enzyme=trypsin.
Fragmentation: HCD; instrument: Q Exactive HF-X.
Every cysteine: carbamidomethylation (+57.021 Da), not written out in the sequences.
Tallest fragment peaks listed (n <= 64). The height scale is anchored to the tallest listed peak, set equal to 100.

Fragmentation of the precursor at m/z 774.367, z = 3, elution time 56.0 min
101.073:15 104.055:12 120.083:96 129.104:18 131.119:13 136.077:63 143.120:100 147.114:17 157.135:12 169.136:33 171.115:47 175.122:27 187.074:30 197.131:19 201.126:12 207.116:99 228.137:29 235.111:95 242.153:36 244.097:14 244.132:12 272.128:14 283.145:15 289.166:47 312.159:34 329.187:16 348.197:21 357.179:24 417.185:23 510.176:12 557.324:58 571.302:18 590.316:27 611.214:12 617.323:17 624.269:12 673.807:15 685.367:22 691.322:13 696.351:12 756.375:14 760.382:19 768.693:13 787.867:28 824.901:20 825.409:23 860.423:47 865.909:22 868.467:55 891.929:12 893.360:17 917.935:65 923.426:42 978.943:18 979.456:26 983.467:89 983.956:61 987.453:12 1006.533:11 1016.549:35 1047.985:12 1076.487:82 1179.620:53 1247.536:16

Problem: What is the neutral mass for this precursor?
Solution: In daltons, 2320.079, from (m/z − 1.00728) × 3.

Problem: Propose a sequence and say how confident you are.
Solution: SFLQDGVDIVTM[Oxidation]GNHTWDNR (near certain)

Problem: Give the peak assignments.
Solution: 101.073 (imm Q); 104.055 (imm M); 120.083 (imm F); 175.122 (y1); 207.116 (a2); 235.111 (b2); 272.128 (internal DGV); 289.166 (y2); 348.197 (b3); 357.179 (internal LQD); 624.269 (y10^2); 673.807 (y11^2); 691.322 (y5); 768.693 (precursor-NH3^3); 787.867 (y13^2); 865.909 (y15^2); 923.426 (y16^2); 978.943 (y17-NH3^2); 987.453 (y17^2); 1247.536 (y10)

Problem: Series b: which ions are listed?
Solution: b2 and b3.

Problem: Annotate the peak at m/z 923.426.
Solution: The peak at m/z 923.426 is assigned to y16^2, which represents the last 16 residues (DGVDIVTMGNHTWDNR), charge 2+.